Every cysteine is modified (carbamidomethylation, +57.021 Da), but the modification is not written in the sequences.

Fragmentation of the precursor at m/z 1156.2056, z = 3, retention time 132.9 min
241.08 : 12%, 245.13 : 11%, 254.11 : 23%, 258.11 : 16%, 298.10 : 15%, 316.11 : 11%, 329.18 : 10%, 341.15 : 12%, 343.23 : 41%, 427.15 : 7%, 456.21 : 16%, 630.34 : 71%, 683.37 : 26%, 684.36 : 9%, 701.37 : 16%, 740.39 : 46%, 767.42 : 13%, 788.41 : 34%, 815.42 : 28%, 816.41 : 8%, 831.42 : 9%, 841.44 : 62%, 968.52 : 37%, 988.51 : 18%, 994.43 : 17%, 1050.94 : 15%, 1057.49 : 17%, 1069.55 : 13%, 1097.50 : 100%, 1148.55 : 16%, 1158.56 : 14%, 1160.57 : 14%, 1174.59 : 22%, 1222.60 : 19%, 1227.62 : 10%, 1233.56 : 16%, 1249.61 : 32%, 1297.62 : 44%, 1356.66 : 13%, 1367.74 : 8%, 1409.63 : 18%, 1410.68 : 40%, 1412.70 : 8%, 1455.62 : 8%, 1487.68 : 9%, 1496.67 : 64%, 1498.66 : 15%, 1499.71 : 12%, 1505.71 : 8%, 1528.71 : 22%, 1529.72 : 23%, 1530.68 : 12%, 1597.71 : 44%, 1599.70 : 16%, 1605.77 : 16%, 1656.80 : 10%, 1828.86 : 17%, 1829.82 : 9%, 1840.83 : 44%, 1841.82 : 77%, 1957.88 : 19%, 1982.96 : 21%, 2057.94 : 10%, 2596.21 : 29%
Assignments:
m/z 343.23: y3 +PVK
m/z 683.37: y7
m/z 740.39: y8 +G
m/z 841.44: y9 +T
m/z 1069.55: y11 +EV
m/z 1227.62: y13 +AS
m/z 1356.66: y14 +E
m/z 1528.71: y16 +GD
m/z 1656.80: y17 +K
m/z 1828.86: y19 +GD
m/z 1957.88: y20 +E
m/z 329.18: b3 +SLQ
m/z 1496.67: y29-17^2+
m/z 298.10: int. EGE-18
m/z 316.11: int. EGE
m/z 341.15: int. PGGE
Suggested sequence: SLQEGEEVEFYVVEGDKGDEASEVTGPGGEPVK
Certainty: strong
Elemental formula: C149H228N36O59
Error: +0.1 ppm
Share of listed intensity explained: 27%
Cleavages seen: 12 of 32
Taxon: Schistosoma mansoni
Observed mass: 3465.595 Da
Order taken from the database: S1-Q3, E4-V13, G15-D16, G18-D19, A21-S22, E23-V24, P27-E30, P31-K33

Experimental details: Species: Schistosoma mansoni. Experimental condition: material: male head; time: adult, 45 days after mouse infection; sex: male. Digest: trypsin.